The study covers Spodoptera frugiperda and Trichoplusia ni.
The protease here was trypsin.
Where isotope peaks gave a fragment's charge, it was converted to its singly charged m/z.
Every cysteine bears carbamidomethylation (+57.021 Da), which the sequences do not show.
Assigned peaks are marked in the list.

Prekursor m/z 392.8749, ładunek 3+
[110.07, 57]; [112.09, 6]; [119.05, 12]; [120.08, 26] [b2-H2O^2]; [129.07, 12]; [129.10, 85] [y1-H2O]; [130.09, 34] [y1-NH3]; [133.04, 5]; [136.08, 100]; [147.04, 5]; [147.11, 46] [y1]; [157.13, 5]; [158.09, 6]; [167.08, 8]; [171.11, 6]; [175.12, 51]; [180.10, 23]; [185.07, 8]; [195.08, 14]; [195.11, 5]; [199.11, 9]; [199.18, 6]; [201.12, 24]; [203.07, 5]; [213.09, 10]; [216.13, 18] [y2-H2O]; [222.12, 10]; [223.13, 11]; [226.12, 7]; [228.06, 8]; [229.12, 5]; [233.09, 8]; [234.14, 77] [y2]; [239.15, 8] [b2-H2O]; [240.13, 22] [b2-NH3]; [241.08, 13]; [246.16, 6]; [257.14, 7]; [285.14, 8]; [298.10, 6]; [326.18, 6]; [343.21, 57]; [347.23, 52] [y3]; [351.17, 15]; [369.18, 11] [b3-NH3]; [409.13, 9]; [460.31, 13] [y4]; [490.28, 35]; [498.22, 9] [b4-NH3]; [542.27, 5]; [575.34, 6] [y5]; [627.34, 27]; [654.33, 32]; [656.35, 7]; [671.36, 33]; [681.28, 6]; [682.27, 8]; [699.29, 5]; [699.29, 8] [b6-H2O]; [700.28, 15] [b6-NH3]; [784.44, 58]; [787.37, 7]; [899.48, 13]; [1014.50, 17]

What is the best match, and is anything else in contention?
QKEESDILSK, probability 0.99

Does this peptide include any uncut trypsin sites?
1, on the C-terminal side of K2.

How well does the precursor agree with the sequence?
Compared with the calculated m/z (392.8751), the error amounts to -0.4 ppm.

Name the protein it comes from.
Ubiquitin carboxyl-terminal hydrolase (LOC126911529, A0A9R0DXM3, Spodoptera frugiperda), residues 67 to 76 (other genes whose proteins hold it: 2).